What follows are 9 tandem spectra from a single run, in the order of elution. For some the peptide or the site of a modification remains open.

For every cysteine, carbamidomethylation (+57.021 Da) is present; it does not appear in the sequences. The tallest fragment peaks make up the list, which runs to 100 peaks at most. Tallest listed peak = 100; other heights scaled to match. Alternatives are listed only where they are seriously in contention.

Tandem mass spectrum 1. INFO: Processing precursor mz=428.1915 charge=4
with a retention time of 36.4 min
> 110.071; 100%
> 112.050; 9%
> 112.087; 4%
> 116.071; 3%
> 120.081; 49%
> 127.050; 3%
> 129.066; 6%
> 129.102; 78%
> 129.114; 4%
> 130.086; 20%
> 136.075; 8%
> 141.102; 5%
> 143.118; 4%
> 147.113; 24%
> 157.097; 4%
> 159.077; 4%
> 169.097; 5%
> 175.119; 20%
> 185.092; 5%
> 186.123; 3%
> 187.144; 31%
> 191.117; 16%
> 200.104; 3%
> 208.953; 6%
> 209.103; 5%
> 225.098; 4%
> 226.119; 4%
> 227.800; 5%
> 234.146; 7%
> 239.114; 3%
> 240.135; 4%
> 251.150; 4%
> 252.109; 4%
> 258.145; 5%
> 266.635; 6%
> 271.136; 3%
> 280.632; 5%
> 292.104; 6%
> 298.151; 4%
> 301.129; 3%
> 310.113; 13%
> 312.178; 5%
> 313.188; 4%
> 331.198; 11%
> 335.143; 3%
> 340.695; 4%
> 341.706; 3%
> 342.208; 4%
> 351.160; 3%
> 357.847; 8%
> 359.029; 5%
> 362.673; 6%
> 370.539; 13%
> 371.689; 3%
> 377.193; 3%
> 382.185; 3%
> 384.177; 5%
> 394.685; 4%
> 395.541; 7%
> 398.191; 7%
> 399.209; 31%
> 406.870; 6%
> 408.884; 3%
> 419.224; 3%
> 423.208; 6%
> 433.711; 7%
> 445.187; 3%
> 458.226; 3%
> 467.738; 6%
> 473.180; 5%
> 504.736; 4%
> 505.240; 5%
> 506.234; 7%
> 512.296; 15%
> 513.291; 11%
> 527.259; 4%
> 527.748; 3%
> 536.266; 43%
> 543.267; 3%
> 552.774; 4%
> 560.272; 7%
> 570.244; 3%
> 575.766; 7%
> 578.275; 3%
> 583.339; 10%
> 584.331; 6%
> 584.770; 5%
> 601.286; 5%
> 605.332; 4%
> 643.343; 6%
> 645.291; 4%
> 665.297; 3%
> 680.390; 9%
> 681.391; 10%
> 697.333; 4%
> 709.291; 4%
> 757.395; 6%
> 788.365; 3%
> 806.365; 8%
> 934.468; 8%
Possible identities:
* AFTNHMSSHNDHPSK - very likely, 90%
Modifications: none
Precursor error: -0.4 ppm
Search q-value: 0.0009
Precursor neutral mass: 1708.737 Da
Assignments: y1 +K (147.11) | y2 +S (234.15) | y3 +P (331.20) | y6 +NDH (697.33) | y9++ +SSH (504.74) | y10++ +M (570.24) | y1-H2O (129.10) | y1-NH3 (130.09) | y3-H2O (313.19) | y3-H2O++ (157.10) | y4-NH3++ (226.12) | a2 (191.12) | immonium H (110.07) | immonium F (120.08)
Further peaks fit a co-eluting peptide: GDHYKPAISHR, 3+, precursor 427.56. Ions: y1 (175.12) | b3 (310.11) | y2 (312.18) | y3 (399.21) | b4 (473.18) | y4 (512.30) | y6 (680.39)

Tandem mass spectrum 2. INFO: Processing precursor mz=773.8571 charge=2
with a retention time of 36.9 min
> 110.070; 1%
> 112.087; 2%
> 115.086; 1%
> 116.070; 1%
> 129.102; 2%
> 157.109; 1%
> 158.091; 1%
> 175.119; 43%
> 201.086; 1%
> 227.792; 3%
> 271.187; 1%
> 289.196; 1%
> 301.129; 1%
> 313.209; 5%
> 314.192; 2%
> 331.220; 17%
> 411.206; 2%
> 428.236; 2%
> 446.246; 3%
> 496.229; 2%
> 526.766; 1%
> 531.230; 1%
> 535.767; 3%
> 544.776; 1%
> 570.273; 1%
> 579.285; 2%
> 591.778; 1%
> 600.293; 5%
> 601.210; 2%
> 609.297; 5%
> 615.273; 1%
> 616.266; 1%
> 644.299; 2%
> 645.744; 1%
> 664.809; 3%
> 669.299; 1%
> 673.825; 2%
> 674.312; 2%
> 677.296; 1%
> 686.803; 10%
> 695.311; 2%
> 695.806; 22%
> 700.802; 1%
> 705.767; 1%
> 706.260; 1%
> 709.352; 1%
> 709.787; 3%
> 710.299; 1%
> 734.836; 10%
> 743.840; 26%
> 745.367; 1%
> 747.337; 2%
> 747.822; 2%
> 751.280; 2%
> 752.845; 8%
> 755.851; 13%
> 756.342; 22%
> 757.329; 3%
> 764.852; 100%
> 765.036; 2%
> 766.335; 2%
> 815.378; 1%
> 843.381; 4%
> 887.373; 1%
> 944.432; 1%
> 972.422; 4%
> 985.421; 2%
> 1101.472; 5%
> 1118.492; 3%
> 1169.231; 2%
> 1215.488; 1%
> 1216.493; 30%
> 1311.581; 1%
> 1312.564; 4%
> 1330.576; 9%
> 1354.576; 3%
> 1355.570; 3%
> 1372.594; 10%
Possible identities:
* AEEERVEEEDRR - near certain, 99%
Modifications: none
Precursor error: -1.5 ppm
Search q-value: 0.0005
Precursor neutral mass: 1545.700 Da
Assignments: y1 +R (175.12) | y2 +R (331.22) | y3 +D (446.25) | y8++ (544.78) | y9++ +E (609.30) | y10++ +E (673.83) | b2 +AE (201.09) | b5 +EER (615.27) | b7 +VE (843.38) | b8 +E (972.42) | b9 +E (1101.47) | b10 +D (1216.49) | b11 +R (1372.59) | b11++ (686.80) | y1-H2O (157.11) | y1-NH3 (158.09) | y2-H2O (313.21) | y2-NH3 (314.19) | y3-H2O (428.24) | y8-H2O++ (535.77) | y9-H2O++ (600.29) | y10-H2O++ (664.81) | b11-H2O (1354.58) | b11-NH3 (1355.57) | a8 (944.43) | precursor-H2O++ (764.85) | immonium R-NH3 (112.09)

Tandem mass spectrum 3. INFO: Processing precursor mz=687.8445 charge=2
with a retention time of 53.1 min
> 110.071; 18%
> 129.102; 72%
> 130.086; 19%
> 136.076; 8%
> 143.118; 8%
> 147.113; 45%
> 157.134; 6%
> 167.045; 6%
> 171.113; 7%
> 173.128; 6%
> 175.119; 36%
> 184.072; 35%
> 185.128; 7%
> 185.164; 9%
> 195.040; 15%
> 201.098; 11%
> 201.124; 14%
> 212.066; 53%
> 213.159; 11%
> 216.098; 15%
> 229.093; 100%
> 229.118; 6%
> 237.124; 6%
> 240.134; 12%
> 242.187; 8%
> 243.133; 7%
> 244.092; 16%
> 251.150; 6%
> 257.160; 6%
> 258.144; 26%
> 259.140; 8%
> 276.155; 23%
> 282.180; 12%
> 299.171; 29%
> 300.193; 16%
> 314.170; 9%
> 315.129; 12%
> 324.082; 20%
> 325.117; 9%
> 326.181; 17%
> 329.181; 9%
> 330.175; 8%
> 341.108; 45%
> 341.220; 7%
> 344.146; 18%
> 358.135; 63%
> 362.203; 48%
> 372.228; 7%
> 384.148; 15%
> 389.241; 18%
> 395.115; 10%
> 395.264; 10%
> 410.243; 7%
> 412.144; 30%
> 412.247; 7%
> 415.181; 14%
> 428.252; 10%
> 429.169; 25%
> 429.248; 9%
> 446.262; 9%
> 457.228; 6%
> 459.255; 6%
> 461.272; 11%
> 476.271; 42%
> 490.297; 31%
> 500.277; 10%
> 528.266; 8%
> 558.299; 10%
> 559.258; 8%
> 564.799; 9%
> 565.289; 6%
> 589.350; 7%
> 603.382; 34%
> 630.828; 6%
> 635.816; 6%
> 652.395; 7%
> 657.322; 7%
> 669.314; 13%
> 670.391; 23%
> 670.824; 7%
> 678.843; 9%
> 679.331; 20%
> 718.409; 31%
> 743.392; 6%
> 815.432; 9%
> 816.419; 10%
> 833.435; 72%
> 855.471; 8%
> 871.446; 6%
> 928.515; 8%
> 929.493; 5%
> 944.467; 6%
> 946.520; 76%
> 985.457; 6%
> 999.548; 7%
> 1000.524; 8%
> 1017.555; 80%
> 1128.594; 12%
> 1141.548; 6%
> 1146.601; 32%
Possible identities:
* NNEALDDLKSQK - near certain, 99%
Modifications: none
Precursor error: -3.1 ppm
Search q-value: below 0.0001
Precursor neutral mass: 1373.674 Da
Assignments: y1 +K (147.11) | y3 +SQ (362.20) | y4 +K (490.30) | y5 +L (603.38) | y6 +D (718.41) | y7 +D (833.44) | y8 +L (946.52) | y9 +A (1017.56) | y10 +E (1146.60) | y11++ +N (630.83) | b2 +NN (229.09) | b3 +E (358.14) | b4 +A (429.17) | y1-H2O (129.10) | y1-NH3 (130.09) | y2-H2O (257.16) | y2-NH3 (258.14) | y7-H2O (815.43) | y8-H2O (928.52) | y8-NH3 (929.49) | y9-H2O (999.55) | y9-NH3 (1000.52) | y9-H2O++ (500.28) | y10-H2O (1128.59) | y10-H2O++ (564.80) | y10-NH3++ (565.29) | b2-NH3 (212.07) | b3-NH3 (341.11) | b4-NH3 (412.14) | a2 (201.10) | precursor-H2O++ (678.84) | precursor-NH3++ (679.33) | int(AL-CO) (157.13) | int(AL) (185.13) | int(LD-CO) (201.12) | int(SQ) (216.10) | int(LD) (229.12) | int(LK) (242.19) | int(NE) (244.09) | int(EAL) (314.17) | int(NEA) (315.13) | int(LDD) (344.15) | int(ALDD) (415.18) | int(LDDL) (457.23)

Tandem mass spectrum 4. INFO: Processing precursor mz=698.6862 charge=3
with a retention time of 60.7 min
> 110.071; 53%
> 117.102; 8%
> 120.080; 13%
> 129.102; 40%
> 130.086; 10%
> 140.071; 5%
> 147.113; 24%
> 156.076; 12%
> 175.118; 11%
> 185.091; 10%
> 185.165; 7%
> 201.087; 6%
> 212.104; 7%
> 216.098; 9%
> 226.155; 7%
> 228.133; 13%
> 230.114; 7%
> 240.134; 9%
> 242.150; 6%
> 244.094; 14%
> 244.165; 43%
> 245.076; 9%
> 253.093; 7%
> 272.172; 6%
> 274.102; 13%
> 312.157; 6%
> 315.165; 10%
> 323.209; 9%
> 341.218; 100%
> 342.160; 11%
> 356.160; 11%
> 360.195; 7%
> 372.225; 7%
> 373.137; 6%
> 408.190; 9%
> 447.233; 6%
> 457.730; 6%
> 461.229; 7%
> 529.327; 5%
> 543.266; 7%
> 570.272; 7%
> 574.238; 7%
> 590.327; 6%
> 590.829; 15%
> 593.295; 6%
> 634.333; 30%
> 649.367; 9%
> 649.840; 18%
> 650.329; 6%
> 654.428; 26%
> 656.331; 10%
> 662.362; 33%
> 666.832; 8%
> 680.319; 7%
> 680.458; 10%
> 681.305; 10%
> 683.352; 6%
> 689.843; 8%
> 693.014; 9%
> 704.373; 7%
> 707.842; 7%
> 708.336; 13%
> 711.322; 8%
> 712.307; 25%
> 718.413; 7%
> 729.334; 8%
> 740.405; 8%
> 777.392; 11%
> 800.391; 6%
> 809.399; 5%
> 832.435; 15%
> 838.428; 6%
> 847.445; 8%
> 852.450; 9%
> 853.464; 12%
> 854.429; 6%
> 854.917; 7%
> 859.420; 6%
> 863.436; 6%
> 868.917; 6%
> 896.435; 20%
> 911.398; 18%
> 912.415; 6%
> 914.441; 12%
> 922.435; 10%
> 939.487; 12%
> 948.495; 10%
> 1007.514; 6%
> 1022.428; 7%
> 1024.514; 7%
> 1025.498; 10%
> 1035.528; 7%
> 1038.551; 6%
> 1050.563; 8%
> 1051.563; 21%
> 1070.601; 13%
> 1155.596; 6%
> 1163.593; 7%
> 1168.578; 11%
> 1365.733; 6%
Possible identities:
* QTFTHNPLLQHDPSHPPK - near certain, 99%
Modifications: none
Precursor error: -3.6 ppm
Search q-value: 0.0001
Precursor neutral mass: 2093.037 Da
Assignments: y1 +K (147.11) | y2 +P (244.17) | y3 +P (341.22) | y6 +PSH (662.36) | y7 +D (777.39) | y8 +H (914.44) | y8++ (457.73) | y10 +LQ (1155.60) | y12 +PL (1365.73) | b2 +QT (230.11) | b6 (729.33) | b8 +PL (939.49) | y1-H2O (129.10) | y1-NH3 (130.09) | y2-H2O (226.16) | y3-H2O (323.21) | y8-H2O (896.44) | y9-H2O (1024.51) | y9-NH3 (1025.50) | b2-H2O (212.10) | b6-H2O (711.32) | b6-NH3 (712.31) | b6-H2O++ (356.16) | b8-NH3 (922.44) | b8-H2O++ (461.23) | b9-NH3 (1035.53) | b10-NH3 (1163.59) | b11-H2O++ (650.33) | b12-H2O++ (707.84) | b12-NH3++ (708.34) | b14-NH3++ (800.39) | b15-NH3++ (868.92) | precursor-NH3+++ (693.01) | int(PS) (185.09) | int(LQ) (242.15) | int(HD) (253.09) | int(PLLQHD) (704.37) | immonium H (110.07) | immonium F (120.08)

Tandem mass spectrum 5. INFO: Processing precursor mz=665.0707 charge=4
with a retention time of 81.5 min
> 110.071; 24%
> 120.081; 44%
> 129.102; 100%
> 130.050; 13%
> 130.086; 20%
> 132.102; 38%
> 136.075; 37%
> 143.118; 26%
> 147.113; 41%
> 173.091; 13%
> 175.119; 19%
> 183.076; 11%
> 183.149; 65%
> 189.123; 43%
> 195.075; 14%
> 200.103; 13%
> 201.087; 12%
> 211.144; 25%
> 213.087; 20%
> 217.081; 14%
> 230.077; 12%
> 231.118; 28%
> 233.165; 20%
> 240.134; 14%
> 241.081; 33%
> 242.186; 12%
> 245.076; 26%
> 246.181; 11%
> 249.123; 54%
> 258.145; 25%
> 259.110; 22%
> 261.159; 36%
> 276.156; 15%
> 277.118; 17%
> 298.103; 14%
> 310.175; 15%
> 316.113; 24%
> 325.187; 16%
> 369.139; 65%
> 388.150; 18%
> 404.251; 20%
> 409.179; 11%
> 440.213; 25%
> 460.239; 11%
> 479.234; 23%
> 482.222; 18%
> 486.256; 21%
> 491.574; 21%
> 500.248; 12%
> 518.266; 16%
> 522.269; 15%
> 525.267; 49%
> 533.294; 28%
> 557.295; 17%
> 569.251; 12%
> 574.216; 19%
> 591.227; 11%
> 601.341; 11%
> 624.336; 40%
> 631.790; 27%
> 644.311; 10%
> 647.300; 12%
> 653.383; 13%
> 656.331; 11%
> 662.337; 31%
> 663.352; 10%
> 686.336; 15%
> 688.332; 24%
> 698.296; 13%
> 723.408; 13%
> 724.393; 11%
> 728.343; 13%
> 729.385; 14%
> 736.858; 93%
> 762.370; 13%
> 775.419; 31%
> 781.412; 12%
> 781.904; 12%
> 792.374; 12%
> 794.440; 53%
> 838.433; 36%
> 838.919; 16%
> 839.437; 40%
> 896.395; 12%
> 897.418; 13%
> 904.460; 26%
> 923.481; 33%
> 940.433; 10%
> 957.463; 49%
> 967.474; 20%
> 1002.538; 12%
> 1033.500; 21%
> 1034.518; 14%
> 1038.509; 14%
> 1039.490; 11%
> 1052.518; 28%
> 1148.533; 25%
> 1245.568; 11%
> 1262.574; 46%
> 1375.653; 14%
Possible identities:
* EEQLKIDEAEPLNDEELEEKEK - near certain, 99%
Modifications: none
Precursor error: -2.5 ppm
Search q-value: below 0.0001
Precursor neutral mass: 2656.254 Da
Assignments: y1 +K (147.11) | y2 +E (276.16) | y3 +K (404.25) | y4 +E (533.29) | y5 +E (662.34) | y6 +L (775.42) | y7 +E (904.46) | y8 +E (1033.50) | y9 +D (1148.53) | y10 +N (1262.57) | y10++ (631.79) | y11 +L (1375.65) | y11++ (688.33) | y12++ +P (736.86) | y12+++ (491.57) | y1-H2O (129.10) | y1-NH3 (130.09) | y2-H2O (258.15) | y12-NH3++ (728.34) | y13-H2O++ (792.37) | b2-H2O (241.08) | b3-H2O (369.14) | b4-H2O (482.22) | b6-H2O (723.41) | b6-NH3 (724.39) | b7-H2O (838.43) | b8-H2O (967.47) | b9-H2O (1038.51) | b9-NH3 (1039.49) | int(DEA-H2O) (298.10) | int(DEA) (316.11) | int(PLN) (325.19) | int(PLND) (440.21) | int(KIDE) (486.26) | int(PLNDEE) (698.30)

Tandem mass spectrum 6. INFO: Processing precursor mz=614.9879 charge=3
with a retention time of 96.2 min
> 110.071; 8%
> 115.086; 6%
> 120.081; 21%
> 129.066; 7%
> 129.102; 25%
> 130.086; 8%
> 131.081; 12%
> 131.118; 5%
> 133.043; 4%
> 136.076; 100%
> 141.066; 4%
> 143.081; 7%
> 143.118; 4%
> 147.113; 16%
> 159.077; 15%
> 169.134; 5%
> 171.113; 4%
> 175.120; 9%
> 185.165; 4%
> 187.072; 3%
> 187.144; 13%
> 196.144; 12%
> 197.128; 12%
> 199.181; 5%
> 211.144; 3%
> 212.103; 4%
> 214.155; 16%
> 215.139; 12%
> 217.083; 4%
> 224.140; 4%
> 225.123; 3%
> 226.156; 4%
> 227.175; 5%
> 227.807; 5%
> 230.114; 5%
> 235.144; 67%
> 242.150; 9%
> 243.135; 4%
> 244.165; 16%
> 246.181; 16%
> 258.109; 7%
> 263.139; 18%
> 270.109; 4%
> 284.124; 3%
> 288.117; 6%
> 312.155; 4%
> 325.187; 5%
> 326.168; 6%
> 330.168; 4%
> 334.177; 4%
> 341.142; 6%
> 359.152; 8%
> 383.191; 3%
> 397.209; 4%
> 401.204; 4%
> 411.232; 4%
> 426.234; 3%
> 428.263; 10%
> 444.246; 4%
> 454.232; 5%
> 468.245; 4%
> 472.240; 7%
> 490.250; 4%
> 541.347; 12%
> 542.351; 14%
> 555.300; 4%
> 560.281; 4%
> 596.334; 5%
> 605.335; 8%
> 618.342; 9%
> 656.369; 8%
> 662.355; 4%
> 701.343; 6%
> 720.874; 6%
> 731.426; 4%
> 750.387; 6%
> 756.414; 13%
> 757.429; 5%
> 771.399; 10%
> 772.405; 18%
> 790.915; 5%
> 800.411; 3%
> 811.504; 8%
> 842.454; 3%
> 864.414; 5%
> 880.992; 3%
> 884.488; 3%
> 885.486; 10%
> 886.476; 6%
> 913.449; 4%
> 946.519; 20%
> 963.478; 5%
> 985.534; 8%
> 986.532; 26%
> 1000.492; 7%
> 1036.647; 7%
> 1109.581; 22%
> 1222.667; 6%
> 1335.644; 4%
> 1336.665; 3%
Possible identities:
* YVAADTLYSQIKEDVK - near certain, 99%
Modifications: none
Precursor error: +0.4 ppm
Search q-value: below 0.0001
Precursor neutral mass: 1841.942 Da
Assignments: y1 +K (147.11) | y2 +V (246.18) | y4 +ED (490.25) | y5 +K (618.34) | y6 +I (731.43) | y8 +SQ (946.52) | y9 +Y (1109.58) | y9++ (555.30) | y10 +L (1222.67) | y11++ +T (662.36) | y14++ +AAD (790.92) | b2 +YV (263.14) | b3 +A (334.18) | y1-H2O (129.10) | y1-NH3 (130.09) | y4-H2O (472.24) | y7-NH3 (842.45) | b12-NH3 (1336.67) | a2 (235.14) | int(VAA) (242.15) | int(AAD) (258.11) | int(ADT-H2O) (270.11) | int(ADT) (288.12) | int(DTL-H2O) (312.16) | int(DTL) (330.17) | int(ADTL) (401.20) | immonium Y (136.08)

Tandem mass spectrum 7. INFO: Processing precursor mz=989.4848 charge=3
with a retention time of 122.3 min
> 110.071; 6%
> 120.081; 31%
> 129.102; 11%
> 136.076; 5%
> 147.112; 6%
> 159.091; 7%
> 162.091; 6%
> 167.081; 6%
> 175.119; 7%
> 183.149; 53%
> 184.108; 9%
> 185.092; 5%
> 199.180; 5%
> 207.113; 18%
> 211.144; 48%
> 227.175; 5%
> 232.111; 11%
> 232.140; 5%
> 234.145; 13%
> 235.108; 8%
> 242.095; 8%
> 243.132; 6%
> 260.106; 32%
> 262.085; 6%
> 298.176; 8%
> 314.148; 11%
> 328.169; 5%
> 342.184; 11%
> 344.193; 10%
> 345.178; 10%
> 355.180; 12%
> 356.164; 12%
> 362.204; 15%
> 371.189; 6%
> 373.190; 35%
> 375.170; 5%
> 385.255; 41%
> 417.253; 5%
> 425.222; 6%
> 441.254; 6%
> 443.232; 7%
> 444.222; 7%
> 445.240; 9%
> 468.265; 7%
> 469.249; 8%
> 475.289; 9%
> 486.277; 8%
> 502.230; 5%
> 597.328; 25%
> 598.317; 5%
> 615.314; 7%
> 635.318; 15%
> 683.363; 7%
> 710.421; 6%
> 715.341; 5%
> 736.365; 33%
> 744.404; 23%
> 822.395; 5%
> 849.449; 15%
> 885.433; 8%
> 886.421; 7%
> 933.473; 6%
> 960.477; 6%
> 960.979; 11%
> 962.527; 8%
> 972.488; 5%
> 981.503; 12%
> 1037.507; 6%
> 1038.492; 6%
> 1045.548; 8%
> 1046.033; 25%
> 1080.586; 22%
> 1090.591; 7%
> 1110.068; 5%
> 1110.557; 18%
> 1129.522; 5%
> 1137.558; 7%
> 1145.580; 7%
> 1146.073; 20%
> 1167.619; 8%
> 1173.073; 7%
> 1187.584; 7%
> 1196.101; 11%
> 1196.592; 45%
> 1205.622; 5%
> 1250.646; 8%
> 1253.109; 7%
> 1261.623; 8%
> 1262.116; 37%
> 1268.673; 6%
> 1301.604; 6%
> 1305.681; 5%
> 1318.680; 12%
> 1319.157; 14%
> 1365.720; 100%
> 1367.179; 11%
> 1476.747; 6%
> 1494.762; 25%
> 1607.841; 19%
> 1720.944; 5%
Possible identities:
* FSPLMTAEGLGTRGEDVDQLITCIQSK - very likely, 90%
Modifications: only the fixed ones
Precursor error: -6.7 ppm
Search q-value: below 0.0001
Precursor neutral mass: 2965.433 Da
Assignments: y1 +K (147.11) | y2 +S (234.15) | y3 +Q (362.20) | y4 +I (475.29) | y5 +C (635.32) | y6 +T (736.37) | y7 +I (849.45) | y7++ (425.22) | y8 +L (962.53) | y9 +Q (1090.59) | y10 +D (1205.62) | y17++ (960.48) | y19++ +GL (1045.55) | y20++ +E (1110.07) | y21++ +A (1145.58) | y22++ +T (1196.10) | y23++ +M (1261.62) | b2 +FS (235.11) | b4 +PL (445.24) | b25++ (1367.18) | y1-H2O (129.10) | y3-H2O (344.19) | y3-NH3 (345.18) | y23-NH3++ (1253.11) | b3-H2O (314.15) | b12-H2O (1187.58) | a2 (207.11) | a4 (417.25) | int(SPL) (298.18) | int(PLM) (342.18) | int(AEGL) (371.19) | int(ITC) (375.17) | int(PLMT) (443.23) | int(TRGE) (444.22) | immonium F (120.08) | y17++ M+1 (960.98)

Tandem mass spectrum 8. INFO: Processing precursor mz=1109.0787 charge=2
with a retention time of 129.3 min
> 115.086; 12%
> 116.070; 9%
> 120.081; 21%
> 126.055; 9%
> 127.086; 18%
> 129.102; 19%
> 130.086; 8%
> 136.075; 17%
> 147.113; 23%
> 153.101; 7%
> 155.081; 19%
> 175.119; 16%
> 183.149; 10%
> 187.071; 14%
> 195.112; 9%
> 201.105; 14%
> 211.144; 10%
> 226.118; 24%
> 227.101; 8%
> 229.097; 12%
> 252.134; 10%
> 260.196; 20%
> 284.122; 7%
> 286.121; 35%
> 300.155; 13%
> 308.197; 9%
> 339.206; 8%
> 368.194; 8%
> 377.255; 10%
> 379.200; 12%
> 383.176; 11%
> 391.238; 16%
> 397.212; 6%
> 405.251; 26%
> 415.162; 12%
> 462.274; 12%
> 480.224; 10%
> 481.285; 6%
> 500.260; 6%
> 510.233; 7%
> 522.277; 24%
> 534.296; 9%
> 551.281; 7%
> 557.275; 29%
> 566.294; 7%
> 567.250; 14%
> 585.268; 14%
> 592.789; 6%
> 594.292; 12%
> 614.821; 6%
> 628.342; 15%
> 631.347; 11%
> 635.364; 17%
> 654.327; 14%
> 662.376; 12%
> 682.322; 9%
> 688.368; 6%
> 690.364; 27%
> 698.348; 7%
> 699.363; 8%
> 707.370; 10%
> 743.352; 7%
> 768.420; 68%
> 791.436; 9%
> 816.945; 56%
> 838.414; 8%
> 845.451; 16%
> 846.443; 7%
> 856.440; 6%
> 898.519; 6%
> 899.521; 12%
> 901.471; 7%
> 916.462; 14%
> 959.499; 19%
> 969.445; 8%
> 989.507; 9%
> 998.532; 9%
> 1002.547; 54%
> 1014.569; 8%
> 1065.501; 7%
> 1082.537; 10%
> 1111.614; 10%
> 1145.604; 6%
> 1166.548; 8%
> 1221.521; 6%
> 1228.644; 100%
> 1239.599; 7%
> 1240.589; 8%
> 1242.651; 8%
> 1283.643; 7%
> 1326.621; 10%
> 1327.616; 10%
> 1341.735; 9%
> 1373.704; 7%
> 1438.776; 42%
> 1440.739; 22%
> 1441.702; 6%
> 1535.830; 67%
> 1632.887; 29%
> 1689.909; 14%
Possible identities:
* EGLPMGPPPLPEPNGVIMMLK - near certain, 99%
Modifications: none
Precursor error: +0.9 ppm
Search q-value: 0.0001
Precursor neutral mass: 2216.143 Da
Assignments: y1 +K (147.11) | y2 +L (260.20) | y3 +M (391.24) | y4 +M (522.28) | y5 +I (635.36) | y9 (1002.55) | y10++ +E (566.29) | y11 +P (1228.64) | y11++ (614.82) | y12 +L (1341.74) | y13 +P (1438.78) | y14 +P (1535.83) | y14++ (768.42) | y15 +P (1632.89) | y15++ (816.95) | y16 +G (1689.91) | y16++ (845.45) | y18++ +PM (959.50) | b2 +EG (187.07) | b3 +L (300.16) | b4 +P (397.21) | b6 +MG (585.27) | b7 +P (682.32) | b10 +PPL (989.51) | y1-H2O (129.10) | y1-NH3 (130.09) | b4-H2O (379.20) | b5-H2O (510.23) | a6 (557.28) | a7 (654.33) | int(GP-CO) (127.09) | int(GP) (155.08) | int(LP-CO) (183.15) | int(PP) (195.11) | int(LP) (211.14) | int(PE) (227.10) | int(GPP) (252.13) | int(PMG) (286.12) | int(PPL) (308.20) | int(PNGV) (368.19) | int(PMGP) (383.18) | int(PPPL) (405.25) | int(PMGPP) (480.22) | int(PPPLPE) (631.35)

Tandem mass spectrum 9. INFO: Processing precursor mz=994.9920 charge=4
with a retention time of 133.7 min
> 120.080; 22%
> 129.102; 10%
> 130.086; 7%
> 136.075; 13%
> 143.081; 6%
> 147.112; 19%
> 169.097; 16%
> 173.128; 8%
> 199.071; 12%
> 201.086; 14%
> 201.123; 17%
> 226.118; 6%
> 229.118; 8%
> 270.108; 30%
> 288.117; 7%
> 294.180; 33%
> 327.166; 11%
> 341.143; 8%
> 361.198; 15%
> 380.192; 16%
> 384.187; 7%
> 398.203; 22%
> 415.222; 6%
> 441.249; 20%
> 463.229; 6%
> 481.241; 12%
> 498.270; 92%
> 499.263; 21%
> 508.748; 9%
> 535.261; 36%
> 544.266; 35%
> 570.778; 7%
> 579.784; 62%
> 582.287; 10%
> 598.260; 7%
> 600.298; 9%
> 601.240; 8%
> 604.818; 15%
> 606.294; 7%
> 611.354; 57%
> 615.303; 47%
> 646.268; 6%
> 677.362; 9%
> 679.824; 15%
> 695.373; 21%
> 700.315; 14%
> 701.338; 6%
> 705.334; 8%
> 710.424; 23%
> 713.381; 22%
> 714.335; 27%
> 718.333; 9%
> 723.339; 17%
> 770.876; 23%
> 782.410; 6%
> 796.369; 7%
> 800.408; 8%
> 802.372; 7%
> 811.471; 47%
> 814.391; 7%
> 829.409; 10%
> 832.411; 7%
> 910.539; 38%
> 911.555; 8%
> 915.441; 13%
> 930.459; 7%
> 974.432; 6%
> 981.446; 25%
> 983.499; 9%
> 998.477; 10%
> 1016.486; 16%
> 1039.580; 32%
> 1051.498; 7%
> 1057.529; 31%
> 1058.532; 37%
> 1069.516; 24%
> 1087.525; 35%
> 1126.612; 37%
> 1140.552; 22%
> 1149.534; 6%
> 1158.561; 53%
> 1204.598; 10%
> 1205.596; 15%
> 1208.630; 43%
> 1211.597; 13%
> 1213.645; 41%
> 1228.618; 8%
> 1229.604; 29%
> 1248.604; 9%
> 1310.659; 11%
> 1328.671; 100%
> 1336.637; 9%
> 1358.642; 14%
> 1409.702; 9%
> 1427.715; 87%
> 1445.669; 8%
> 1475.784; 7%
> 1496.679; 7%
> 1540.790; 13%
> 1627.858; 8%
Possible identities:
* SSANDLLASDIFASEPPGQMSPTGQPAVPQSNFLDLFK - toss-up, 55%
* SSANDLLASDIAFSEPPGQMSPTGQPAVPQSNFLDLFK - long shot, 5%
* another sequence or form - toss-up, 40%
The order of two neighbouring residues is in doubt.
Precursor neutral mass: 3975.939 Da
Assignments, taking the likeliest candidate: y1 +K (147.11) | y2 +F (294.18) | y10 (1208.63) | y10++ (604.82) | y13 +PAV (1475.78) | y23++ (1228.62) | b7 (701.34) | b10 +ASD (974.43) | b11 +I (1087.53) | y1-H2O (129.10) | y1-NH3 (130.09) | b11-H2O (1069.52) | immonium F (120.08)
Further peaks fit a co-eluting peptide: TGPAATTLSDTAAAESLVDSSEVTVIGFFK, 3+, precursor 995.84. Ions: b4 (327.17) | b5 (398.20) | y3 (441.25) | y4 (498.27) | b7 (600.30) | y5 (611.35) | y6 (710.42) | b8 (713.38) | b9 (800.41) | y7 (811.47) | y8 (910.54) | b10 (915.44) | b11 (1016.49) | y9 (1039.58) | y10 (1126.61) | b13 (1158.56) | y11 (1213.65) | b14 (1229.60) | y12 (1328.67) | b15 (1358.64) | b16 (1445.67) | y15 (1627.86)

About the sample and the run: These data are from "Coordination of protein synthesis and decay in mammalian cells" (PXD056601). The sample was taken from Mus musculus. Enzyme: trypsin. Peptides were fragmented with HCD and the spectra were recorded on Orbitrap Exploris 480.